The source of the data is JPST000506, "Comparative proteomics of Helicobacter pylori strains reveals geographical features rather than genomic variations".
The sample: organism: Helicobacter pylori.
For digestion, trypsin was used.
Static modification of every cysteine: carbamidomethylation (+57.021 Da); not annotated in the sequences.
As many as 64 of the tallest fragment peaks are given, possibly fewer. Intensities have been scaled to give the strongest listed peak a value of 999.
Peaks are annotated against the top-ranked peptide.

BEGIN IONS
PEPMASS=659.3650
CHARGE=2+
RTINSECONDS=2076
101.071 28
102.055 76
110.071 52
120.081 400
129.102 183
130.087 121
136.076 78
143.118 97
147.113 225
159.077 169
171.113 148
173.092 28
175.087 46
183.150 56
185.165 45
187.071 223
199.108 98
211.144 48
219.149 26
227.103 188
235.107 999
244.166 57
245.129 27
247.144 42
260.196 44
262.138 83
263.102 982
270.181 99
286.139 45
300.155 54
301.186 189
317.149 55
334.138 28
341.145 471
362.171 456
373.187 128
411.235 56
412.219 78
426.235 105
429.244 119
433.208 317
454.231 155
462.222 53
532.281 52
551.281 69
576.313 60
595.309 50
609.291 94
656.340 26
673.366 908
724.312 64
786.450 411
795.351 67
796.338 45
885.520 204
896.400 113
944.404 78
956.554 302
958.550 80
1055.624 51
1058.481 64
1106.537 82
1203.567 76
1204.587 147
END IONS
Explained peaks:
147.11 → y1
244.17 → y2
301.19 → y3
429.24 → y4
576.31 → y5
673.37 → y6
786.45 → y7
885.52 → y8
956.55 → y9
1055.62 → y10
263.10 → b2
362.17 → b3
433.21 → b4
532.28 → b5
129.10 → y1-H2O
130.09 → y1-NH3
411.24 → y4-H2O
412.22 → y4-NH3
656.34 → y6-NH3
235.11 → a2
143.12 → internal-VA-CO
171.11 → internal-VA
183.15 → internal-LP-CO
211.14 → internal-LP
219.15 → internal-FV-CO
245.13 → internal-PF
247.14 → internal-FV
270.18 → internal-VAV
373.19 → internal-PFQ
101.07 → imm Q
120.08 → imm F
Assignment: DFVAVLPFQGPK
Posterior probability: 99%
Next best: none close
PTMs: none | Calculated monoisotopic mass: 1316.7129 Da | Cleavages seen: 10 of 11 | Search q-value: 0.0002 | Protein match: Phosphogluconate dehydratase (edd, P56111) | Position in protein: 468-479 | Measured neutral mass: 1316.715 Da | Order taken from the database: D1-F2